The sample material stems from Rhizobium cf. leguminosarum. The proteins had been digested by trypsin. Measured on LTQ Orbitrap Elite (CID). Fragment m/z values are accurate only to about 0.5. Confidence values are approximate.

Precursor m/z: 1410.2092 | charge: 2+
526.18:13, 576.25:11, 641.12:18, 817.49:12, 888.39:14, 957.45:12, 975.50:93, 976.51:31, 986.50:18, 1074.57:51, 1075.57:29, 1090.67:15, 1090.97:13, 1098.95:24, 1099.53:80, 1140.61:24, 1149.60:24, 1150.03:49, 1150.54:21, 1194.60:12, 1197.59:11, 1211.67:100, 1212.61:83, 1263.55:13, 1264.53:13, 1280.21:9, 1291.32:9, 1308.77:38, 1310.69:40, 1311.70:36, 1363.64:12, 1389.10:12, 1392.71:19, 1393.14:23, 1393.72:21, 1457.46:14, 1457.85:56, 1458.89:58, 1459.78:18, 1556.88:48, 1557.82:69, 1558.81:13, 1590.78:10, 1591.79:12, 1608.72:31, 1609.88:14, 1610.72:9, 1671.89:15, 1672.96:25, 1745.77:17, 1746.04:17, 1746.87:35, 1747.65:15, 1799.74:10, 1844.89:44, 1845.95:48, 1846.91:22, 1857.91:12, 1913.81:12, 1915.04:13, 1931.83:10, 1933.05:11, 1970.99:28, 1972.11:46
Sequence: GFGFITPEGGGQDVFVHVSALQSGGSLR
Match confidence: secure
PTMs: none
Elemental formula: C126H191N35O39
Calculated monoisotopic mass: 2818.4038 Da
Precursor mass error: +0.0 ppm
Cleavages seen: 13 of 27
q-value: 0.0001
Precursor neutral mass: 2818.404 Da
Order taken from the database: G1-I5, P7-E8, G9-Q12, L21-Q22, S23-R28
Marked peaks: 1211.67 = y12 | 975.50 = y10 | 1212.61 = y12+i | 1099.53 = y22²⁺ | 1458.89 = y14+i | 1457.85 = y14 | 1074.57 = y11 | 1150.03 = y23²⁺ | 1556.88 = y15 | 1845.95 = b18+i | 1844.89 = b18 | 1310.69 = y13 | 1311.70 = y13+i | 1608.72 = b16 | 976.51 = y10+i | 1075.57 = y11+i | 1970.99 = y20 | 1140.61 = y23-H2O²⁺ | 986.50 = y20²⁺ | 1745.77 = b17 | 1671.89 = y16 | 1609.88 = b16+i | 888.39 = b9-H2O or y9 | 1263.55 = b13 | 1264.53 = b13+i | 1194.60 = y12-NH3 or b24²⁺ | 817.49 = y8 | 1591.79 = b16-NH3 | 576.25 = y6 | 1590.78 = b16-H2O | 1931.83 = b19